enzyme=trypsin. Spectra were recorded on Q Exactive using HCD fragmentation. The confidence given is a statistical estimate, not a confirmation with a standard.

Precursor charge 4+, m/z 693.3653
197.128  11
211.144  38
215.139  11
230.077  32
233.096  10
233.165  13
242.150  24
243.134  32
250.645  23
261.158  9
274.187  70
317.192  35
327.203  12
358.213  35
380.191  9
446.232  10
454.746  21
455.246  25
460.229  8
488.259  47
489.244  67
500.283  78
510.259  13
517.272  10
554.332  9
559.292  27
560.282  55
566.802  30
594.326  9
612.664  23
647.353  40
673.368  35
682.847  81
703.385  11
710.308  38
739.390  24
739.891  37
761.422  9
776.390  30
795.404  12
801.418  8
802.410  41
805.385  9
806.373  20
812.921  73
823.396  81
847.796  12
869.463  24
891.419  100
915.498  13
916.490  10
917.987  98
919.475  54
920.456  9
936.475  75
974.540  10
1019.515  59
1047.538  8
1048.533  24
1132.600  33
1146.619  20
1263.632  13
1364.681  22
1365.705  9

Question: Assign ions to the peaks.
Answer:
mz,ion
197.128,TI-H2O internal
211.144,LP internal
215.139,TI internal
230.077,b2
233.096,TM internal
233.165,LF-CO internal
243.134,IE internal
250.645,y4++
261.158,LF internal
274.187,y2
358.213,PLF internal
380.191,y6-NH3++
460.229,b8-NH3++
500.283,y4
510.259,y8++
517.272,b9++
566.802,y9++
647.353,y5
682.847,y11++
703.385,PLFLTM internal
710.308,b6
739.390,y12++
739.891,y12++ M+1
776.390,y6
805.385,b7-H2O
806.373,b7-NH3
812.921,y13++
823.396,b7
847.796,y21+++
869.463,y14++
891.419,y7
917.987,y15++
936.475,b8
974.540,y16++
1019.515,y8
1132.600,y9
1146.619,b10
1263.632,y10
1364.681,y11

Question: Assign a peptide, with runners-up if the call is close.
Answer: DNTIEHLLPLFLTMLKDEFPEVR
Probability: 99%

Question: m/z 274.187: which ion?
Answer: The peak at m/z 274.187 comes from y2, that is, the last 2 residues (VR), charge 1+.

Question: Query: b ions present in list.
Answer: b2, b6, b7, b8, b9 and b10.